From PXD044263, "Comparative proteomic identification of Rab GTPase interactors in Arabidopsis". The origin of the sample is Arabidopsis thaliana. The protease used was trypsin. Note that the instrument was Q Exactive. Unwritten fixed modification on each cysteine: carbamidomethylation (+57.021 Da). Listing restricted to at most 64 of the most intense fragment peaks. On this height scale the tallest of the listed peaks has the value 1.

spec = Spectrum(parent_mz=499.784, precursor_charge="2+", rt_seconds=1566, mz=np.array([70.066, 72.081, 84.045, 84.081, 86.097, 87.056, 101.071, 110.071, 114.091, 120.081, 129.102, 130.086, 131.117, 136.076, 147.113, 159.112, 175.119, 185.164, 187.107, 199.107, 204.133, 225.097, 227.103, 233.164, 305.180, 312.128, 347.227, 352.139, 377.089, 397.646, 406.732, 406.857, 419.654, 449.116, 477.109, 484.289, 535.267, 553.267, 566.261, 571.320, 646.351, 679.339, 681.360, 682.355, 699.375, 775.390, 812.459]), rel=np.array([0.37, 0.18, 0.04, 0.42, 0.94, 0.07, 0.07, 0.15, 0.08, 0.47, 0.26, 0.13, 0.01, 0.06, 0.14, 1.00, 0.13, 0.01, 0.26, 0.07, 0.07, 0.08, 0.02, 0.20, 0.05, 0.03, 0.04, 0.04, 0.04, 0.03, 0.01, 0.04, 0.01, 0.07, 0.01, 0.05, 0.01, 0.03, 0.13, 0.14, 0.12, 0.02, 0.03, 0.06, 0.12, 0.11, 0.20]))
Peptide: SVIQSHSLK (confidence 0.99)
Molecular formula: C43H75N13O14
Explained intensity: 66%
Residues the ladder does not order: S1-V2, S7-L8
Labelled peaks: 72.081 [Imm-V]; 84.045 [Imm-Q-NH3]; 84.081 [Imm-K-NH3]; 86.097 [Imm-L/I]; 101.071 [Imm-Q]; 110.071 [Imm-H]; 129.102 [y(1)-H2O]; 130.086 [y(1)-NH3]; 147.113 [y(1)]; 159.112 [a(2)]; 187.107 [b(2)]; 225.097 [SH internal]; 312.128 [SHS internal]; 347.227 [y(3)]; 406.732 [y(7)++]; 484.289 [y(4)]; 571.320 [y(5)]; 681.360 [y(6)-H2O]; 682.355 [y(6)-NH3]; 699.375 [y(6)]; 812.459 [y(7)]